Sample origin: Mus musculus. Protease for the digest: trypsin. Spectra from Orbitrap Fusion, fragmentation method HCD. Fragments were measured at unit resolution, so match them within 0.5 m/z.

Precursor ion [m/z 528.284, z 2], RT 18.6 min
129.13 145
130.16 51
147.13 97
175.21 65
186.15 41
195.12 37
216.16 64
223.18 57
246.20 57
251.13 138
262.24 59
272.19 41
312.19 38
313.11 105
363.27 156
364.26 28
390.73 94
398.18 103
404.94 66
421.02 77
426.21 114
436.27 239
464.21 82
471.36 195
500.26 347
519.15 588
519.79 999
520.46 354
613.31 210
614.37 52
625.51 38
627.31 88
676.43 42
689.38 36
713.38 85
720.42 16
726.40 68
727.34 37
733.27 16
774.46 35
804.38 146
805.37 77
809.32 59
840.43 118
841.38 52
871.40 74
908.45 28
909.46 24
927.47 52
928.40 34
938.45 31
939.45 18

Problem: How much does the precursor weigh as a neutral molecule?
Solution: 1054.553 Da, where the mass equals 2 times (m/z − 1.00728).

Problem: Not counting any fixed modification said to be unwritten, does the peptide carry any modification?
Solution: Nope.

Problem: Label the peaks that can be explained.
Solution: {"y1": 175.21, "b2": 216.16, "y4++": 251.13, "y2": 262.24, "b3-H2O": 312.19, "b3-NH3": 313.11, "y3": 363.27, "y3 iso1": 364.26, "b4-NH3": 426.21, "y8++": 464.21, "y4": 500.26, "prec-H2O++": 519.15, "y5": 613.31, "y5 iso1": 614.37, "b6-NH3": 676.43, "y6": 726.40, "y6 iso1": 727.34, "y7": 840.43, "y7 iso1": 841.38, "y8": 927.47, "y8 iso1": 928.40}

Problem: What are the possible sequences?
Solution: QSNLLHTSR (99%)

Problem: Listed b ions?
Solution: b2.

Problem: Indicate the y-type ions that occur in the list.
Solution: y1, y2, y3, y4, y5, y6, y7 and y8.